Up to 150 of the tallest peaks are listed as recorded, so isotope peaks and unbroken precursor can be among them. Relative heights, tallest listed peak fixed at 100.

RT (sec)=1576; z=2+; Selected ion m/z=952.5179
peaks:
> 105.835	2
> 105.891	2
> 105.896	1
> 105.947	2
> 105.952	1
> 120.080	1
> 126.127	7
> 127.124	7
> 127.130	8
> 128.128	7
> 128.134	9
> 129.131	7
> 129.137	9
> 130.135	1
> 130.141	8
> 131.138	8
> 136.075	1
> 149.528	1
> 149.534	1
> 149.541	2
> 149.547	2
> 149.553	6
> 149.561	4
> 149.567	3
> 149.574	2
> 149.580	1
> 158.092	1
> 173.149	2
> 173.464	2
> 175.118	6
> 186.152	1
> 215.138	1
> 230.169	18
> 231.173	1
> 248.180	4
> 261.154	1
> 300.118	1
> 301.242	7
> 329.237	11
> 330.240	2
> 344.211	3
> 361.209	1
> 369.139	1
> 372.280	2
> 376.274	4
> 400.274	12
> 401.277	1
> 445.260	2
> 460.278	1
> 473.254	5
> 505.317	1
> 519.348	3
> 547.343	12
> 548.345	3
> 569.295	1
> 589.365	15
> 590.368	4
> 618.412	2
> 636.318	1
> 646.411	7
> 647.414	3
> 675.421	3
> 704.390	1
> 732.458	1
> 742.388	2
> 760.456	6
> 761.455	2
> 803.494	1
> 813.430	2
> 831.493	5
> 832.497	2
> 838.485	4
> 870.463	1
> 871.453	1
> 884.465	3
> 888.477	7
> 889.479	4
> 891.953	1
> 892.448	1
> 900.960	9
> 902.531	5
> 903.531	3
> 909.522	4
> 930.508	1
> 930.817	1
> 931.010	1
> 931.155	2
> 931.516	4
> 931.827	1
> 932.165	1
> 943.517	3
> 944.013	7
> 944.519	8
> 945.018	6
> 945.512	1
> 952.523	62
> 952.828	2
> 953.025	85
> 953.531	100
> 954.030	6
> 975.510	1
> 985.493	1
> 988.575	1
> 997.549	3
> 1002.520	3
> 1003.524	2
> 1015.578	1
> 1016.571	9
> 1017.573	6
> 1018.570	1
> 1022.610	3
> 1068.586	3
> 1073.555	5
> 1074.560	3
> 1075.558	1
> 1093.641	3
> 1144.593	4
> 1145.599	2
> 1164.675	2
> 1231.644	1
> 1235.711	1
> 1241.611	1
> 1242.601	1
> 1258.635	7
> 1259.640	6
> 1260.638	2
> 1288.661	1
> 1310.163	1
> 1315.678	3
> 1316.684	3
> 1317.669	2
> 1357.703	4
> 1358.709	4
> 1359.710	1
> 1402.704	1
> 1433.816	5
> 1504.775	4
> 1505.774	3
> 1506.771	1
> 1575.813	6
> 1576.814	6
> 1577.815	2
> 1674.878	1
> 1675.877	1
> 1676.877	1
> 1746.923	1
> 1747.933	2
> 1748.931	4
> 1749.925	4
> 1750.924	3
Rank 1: [TMT6plex]-VAFVNAANPSDSLTLR [90%]
PTMs: a TMT 6/10/11-plex tag on the N-terminus
Molecular formula: C81[13C]4H139N22[15N]O26
Calculated mass: 1903.0366 Da
Precursor mass error: -8.1 ppm
Bond coverage: 12 of 15
Taxon: Chaetomium thermophilum
Precursor neutral mass: 1903.021 Da
Fragment assignments:
* 953.53 = precursor++ 2nd isotope
* 953.03 = precursor++ isotope
* 952.52 = precursor++
* 230.17 = whole tag
* 589.37 = y5
* 400.27 = b2
* 547.34 = b3
* 329.24 = b1
* 129.14 = tag reporter
* 1016.57 = b8
* 128.13 = tag reporter
* 944.52 = precursor-NH3++ isotope
* 130.14 = tag reporter
* 127.13 = tag reporter
* 131.14 = tag reporter
* 1258.64 = y12
* 127.12 = tag reporter
* 888.48 = y8
* 126.13 = tag reporter
* 129.13 = tag reporter
* 301.24 = a1
* 944.01 = precursor-NH3++
* 128.13 = tag reporter
* 646.41 = b4
* 1575.81 = y15
* 760.46 = b5
* 954.03 = precursor++ 3rd isotope
* 175.12 = y1
* 1576.81 = y15 isotope
* 945.02 = precursor-NH3++ 2nd isotope
* 1259.64 = y12 isotope
* 1017.57 = b8 isotope
* 831.49 = b6
* 902.53 = b7
* 1073.56 = y10
* 1357.70 = y13
* 590.37 = y5 isotope
* 1504.78 = y14
* 889.48 = y8 isotope
* 1358.71 = y13 isotope
* 1144.59 = y11
* 1505.77 = y14 isotope
* 1002.52 = y9
* 647.41 = b4 isotope
* 1315.68 = b11
* 519.35 = a3
* 548.35 = b3 isotope
* 943.52 = precursor-H2O++
* 903.53 = b7 isotope
* 1316.68 = b11 isotope
* 1074.56 = y10 isotope
* 1577.82 = y15 2nd isotope
* 1003.52 = y9 isotope
* 832.50 = b6 isotope
* 761.46 = b5 isotope
* 372.28 = a2
* 1145.60 = y11 isotope
* 618.41 = a4
* 330.24 = b1 isotope
* 1260.64 = y12 2nd isotope
* 985.49 = y9-NH3
* 1359.71 = y13 2nd isotope
* 1241.61 = y12-NH3
* 871.45 = y8-NH3
* 1506.77 = y14 2nd isotope
* 945.51 = precursor-NH3++ 3rd isotope
* 1018.57 = b8 2nd isotope
* 401.28 = b2 isotope
* 300.12 = int PSD
* 1075.56 = y10 2nd isotope
* 803.49 = a6
* 158.09 = y1-NH3
* 704.39 = y6
* 231.17 = whole tag isotope
* 870.46 = y8-H2O
* 120.08 = immonium F
* 215.14 = int LT
* 1402.70 = b12
* 988.58 = a8
* 732.46 = a5
* 130.14 = tag reporter

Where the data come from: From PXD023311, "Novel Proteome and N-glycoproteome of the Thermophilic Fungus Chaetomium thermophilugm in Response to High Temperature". Material from Thermochaetoides thermophila was analysed. Conditions of this sample: strain: CGMCC 3.17990; material: mycelium; medium: CCM medium; time: 3 days growth; temperature: 30, 50 and 55 °C mixed in one TMT set; fraction: 18. For digestion, trypsin was used. Fragmentation: HCD; instrument: Q Exactive Plus.